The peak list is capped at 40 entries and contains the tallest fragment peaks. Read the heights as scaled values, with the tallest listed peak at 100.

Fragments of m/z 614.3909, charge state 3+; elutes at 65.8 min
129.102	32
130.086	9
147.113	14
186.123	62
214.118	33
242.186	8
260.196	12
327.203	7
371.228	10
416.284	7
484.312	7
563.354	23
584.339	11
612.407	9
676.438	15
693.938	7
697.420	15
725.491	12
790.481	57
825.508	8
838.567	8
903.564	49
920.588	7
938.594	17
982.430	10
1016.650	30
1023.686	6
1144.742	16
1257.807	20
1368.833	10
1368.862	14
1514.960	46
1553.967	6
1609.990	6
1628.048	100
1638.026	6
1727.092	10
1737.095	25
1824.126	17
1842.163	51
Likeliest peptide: NVLKEIKILNIFGVIK (confidence 0.99)
Monoisotopic mass: 1840.1550 Da
Mass error: -2.2 ppm
Share of listed intensity explained: 75%
Backbone bonds with an ion: 13 of 15
Protein: Transferrin receptor protein 1 (TFRC, P02786)
Taxon: Homo sapiens
Precursor neutral mass: 1840.151 Da
Residues whose order the peaks leave open: N1-V2, G13-V14
Annotated peaks: 147.11 [y1]; 260.20 [y2]; 416.28 [y4]; 563.35 [y5]; 676.44 [y6]; 790.48 [y7]; 903.56 [y8]; 1016.65 [y9]; 1144.74 [y10]; 693.94 [y12^2]; 1514.96 [y13]; 1628.05 [y14]; 214.12 [b2]; 327.20 [b3]; 584.34 [b5]; 697.42 [b6]; 938.59 [b8]; 129.10 [y1-H2O]; 130.09 [y1-NH3]; 242.19 [y2-H2O]; 1368.86 [y12-H2O]; 920.59 [b8-H2O]; 186.12 [a2]; 371.23 [LKE internal]; 484.31 [LKEI internal]

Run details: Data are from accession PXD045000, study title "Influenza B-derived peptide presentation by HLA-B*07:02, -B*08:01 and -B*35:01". The sample was taken from Homo sapiens. The peptides were not produced by a protease digestion step. Which instrument? Q Exactive.